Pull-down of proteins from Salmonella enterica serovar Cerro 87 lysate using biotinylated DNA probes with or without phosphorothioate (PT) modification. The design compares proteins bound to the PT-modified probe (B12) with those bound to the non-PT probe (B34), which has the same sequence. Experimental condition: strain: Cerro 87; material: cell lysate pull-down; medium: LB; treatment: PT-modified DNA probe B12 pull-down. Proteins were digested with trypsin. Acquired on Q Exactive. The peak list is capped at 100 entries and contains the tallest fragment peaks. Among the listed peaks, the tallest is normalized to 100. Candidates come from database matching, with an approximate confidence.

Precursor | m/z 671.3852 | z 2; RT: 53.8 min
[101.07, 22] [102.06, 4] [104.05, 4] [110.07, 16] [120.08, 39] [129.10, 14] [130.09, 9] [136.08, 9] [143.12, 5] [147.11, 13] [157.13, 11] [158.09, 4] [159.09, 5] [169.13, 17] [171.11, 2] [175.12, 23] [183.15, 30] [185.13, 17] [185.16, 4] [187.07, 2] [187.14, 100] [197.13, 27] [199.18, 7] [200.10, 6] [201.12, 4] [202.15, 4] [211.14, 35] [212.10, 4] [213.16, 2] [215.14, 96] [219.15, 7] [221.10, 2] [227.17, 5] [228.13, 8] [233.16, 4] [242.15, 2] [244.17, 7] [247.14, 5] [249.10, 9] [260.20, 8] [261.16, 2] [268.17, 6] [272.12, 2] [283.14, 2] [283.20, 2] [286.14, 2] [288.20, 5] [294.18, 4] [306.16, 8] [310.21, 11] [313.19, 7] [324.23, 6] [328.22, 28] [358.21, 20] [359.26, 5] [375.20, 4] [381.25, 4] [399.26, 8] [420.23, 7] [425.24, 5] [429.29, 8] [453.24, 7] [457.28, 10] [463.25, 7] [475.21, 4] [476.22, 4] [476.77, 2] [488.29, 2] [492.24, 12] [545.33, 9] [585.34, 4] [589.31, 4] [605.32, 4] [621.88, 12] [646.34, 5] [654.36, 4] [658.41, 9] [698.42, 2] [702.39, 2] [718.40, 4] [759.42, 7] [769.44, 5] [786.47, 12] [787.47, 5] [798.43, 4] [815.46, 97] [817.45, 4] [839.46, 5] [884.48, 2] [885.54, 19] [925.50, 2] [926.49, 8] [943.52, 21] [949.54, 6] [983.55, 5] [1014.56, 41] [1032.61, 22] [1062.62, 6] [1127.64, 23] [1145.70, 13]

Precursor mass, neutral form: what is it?
1340.756 Da, i.e. (m/z − 1.00728) × 2.

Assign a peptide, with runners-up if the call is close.
TLLAQPLLWMR (confidence 90%)

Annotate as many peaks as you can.
imm Q (101.07), imm M (104.05), internal LA-CO (157.13), y1-NH3 (158.09), imm W (159.09), y1 (175.12), internal PL-CO (183.15), internal LA (185.13), a2 (187.14), b2-H2O (197.13), internal LL-CO (199.18), internal AQ (200.10), internal PL (211.14), b2 (215.14), internal LL (227.17), y2 (306.16), b3-H2O (310.21), internal LAQ (313.19), internal PLL (324.23), b3 (328.22), b4-H2O (381.25), b4 (399.26), y3-NH3 (475.21), y3 (492.24), y4 (605.32), y5 (718.40), y6-NH3 (798.43), y6 (815.46), y7-NH3 (926.49), y7 (943.52), y8 (1014.56), y9 (1127.64)
Looks chimeric with: VPLFVQIGEVIK (2+), giving y1 (147.11), y2 (260.20), y3 (359.26), b4 (457.28), y5 (545.33), y6 (658.41), y7 (786.47), y8 (885.54), b9 (983.55), y9 (1032.61), y10 (1145.70)